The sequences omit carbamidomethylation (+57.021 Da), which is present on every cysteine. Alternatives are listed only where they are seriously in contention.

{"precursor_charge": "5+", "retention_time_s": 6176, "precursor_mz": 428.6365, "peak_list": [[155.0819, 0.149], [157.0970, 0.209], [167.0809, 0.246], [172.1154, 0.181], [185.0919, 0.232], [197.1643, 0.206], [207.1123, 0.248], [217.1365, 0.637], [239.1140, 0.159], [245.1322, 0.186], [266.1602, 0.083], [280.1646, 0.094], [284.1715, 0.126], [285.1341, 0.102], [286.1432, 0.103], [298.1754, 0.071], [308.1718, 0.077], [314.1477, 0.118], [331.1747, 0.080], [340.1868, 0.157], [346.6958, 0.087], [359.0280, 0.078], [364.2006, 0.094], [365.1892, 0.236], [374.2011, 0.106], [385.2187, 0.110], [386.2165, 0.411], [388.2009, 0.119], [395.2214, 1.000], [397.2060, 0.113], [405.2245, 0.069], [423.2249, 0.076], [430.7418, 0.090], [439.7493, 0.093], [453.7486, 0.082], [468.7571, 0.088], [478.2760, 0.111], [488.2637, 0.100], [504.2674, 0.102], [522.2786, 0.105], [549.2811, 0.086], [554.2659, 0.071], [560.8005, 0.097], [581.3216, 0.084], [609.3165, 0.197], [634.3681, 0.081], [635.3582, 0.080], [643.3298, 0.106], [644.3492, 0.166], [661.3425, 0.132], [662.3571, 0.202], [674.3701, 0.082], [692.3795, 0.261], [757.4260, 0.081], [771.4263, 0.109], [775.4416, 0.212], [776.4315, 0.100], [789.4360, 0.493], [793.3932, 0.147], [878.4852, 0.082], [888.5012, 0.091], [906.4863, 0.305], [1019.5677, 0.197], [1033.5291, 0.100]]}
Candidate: MLNIHPSLLPSFPGLHTHK
Match confidence: 99%
Other candidates: nothing close
Molecular formula: C99H155N27O24S
Monoisotopic mass: 2138.1459 Da
Error: +0.1 ppm
Organism: Cupriavidus metallidurans
Stretches of unproven order: M1-L2, N3-H5, P6-S7, P10-S11, H18-K19
Labelled peaks: 155.0819 -> internal-PG, 157.0970 -> internal-PS-CO, 167.0809 -> internal-PS-H2O, 185.0919 -> internal-PS, 217.1365 -> a2, 239.1140 -> internal-HT, 245.1322 -> b2, 266.1602 -> y2-H2O, 280.1646 -> internal-PSL-H2O, 284.1715 -> y2, 298.1754 -> internal-PSL, 308.1718 -> internal-GLH, 331.1747 -> a3, 346.6958 -> y6++, 374.2011 -> y10+++, 385.2187 -> y3, 386.2165 -> y7-H2O++, 388.2009 -> b7-H2O++, 395.2214 -> y7++, 397.2060 -> b7++, 405.2245 -> internal-PGLH, 453.7486 -> b8++, 468.7571 -> y8++, 478.2760 -> internal-LNIH, 504.2674 -> y4-H2O, 522.2786 -> y4, 560.8005 -> y10++, 581.3216 -> a5, 609.3165 -> b5, 635.3582 -> y5, 643.3298 -> internal-PGLHTH, 674.3701 -> y6-H2O, 692.3795 -> y6, 771.4263 -> y7-H2O, 789.4360 -> y7, 793.3932 -> b7, 878.4852 -> a8, 906.4863 -> b8, 1019.5677 -> b9

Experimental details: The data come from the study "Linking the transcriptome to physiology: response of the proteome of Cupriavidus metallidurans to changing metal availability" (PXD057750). Sample: Cupriavidus metallidurans CH34. The sample: medium: Tris-buffered mineral salt medium with sodium gluconate. Digest: trypsin. The fragmentation method was HCD, and the measurements were made on Orbitrap Exploris 480.